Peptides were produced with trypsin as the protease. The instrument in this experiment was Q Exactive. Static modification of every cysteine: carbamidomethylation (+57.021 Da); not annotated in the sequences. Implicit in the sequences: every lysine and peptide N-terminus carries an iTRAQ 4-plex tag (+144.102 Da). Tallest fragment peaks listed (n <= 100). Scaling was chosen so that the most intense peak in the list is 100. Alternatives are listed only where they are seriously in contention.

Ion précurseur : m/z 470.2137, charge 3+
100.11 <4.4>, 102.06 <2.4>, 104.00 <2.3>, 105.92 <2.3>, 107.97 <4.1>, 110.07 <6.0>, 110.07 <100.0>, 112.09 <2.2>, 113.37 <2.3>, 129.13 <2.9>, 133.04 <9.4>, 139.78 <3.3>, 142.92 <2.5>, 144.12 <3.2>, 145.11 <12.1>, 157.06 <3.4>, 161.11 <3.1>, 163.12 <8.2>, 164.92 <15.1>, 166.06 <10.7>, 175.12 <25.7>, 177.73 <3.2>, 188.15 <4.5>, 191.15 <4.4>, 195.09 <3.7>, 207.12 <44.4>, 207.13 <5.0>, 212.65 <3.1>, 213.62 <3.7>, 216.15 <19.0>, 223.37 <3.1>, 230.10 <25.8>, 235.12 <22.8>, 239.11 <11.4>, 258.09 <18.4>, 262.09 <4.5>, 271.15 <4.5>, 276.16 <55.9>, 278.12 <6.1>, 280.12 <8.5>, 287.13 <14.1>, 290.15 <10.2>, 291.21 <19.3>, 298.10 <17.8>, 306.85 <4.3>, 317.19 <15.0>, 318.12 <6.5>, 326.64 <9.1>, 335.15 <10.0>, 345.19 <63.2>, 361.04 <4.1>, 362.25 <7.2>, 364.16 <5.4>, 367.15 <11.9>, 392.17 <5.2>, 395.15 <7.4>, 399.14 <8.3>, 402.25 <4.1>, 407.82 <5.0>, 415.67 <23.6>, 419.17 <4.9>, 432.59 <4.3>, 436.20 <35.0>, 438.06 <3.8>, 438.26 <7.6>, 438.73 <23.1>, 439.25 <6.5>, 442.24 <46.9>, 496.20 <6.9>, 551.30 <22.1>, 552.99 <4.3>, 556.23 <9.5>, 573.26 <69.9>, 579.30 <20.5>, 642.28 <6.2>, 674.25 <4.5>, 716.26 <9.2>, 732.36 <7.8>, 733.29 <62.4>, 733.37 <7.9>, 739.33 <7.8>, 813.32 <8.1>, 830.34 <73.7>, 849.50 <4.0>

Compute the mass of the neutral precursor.
1407.619 Da, which is the difference m/z − 1.00728 multiplied by 3.

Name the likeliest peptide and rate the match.
AEPHPCHTCR (very high, 99%)

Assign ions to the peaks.
- 110.07: imm. H
- 830.34: y6
- 573.26: y4
- 345.19: b2
- 733.29: y5
- 442.24: b3
- 207.12: int. PH-CO
- 436.20: y3
- 230.10: int. PC-CO
- 175.12: y1
- 415.67: y6++
- 235.12: int. PH
- 551.30: a4
- 579.30: b4
- 216.15: b1
- 258.09: int. PC
- 298.10: int. CH
- 317.19: a2
- 287.13: y4++
- 145.11: intact tag
- 367.15: y5++
- 239.11: int. HT
- 290.15: b4++
- 335.15: y2
- 556.23: y4-NH3
- 133.04: imm. C(cam)
- 716.26: y5-NH3
- 399.14: int. CHT
- 813.32: y6-NH3
- 395.15: int. HPC
- 496.20: int. PCHT
- 318.12: y2-NH3
- 278.12: y4-H2O++
- 364.16: int. EPH
- 419.17: y3-NH3
- 188.15: a1
- 262.09: int. TC
- 102.06: imm. E
- 112.09: imm. R-NH3

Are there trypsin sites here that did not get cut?
Missed cleavages: none.

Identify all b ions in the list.
b1, b2, b3 and b4.

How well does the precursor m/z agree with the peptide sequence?
Calculated m/z 470.2159 implies an error of -4.6 ppm.

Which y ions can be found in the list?
y1, y2, y3, y4, y5 and y6.